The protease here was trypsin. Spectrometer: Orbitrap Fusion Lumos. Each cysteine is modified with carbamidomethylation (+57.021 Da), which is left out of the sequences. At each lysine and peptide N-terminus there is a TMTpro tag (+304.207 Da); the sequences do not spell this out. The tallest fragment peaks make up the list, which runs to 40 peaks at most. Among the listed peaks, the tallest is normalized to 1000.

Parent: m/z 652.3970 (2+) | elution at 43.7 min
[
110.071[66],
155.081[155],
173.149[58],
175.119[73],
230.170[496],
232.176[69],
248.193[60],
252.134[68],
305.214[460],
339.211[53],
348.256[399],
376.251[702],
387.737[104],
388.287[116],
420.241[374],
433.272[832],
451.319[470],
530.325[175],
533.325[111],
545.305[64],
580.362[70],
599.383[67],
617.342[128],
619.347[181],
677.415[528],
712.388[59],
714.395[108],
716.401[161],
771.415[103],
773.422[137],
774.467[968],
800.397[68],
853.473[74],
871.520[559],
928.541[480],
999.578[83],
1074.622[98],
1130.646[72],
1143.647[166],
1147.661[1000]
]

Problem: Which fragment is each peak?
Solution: y1 at 451.319, y2 at 580.362, y3 at 677.415, y4 at 774.467, y4++ at 387.737, y5 at 871.520, y6 at 928.541, b1 at 376.251, b2 at 433.272, b3 at 530.325, b6 at 853.473, a1 at 348.256, internal-GP at 155.081, internal-GPP at 252.134, cleaved tag at 305.214

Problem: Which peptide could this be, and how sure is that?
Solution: AGPPPEK (0.99)

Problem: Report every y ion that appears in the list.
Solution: y1, y2, y3, y4, y5 and y6.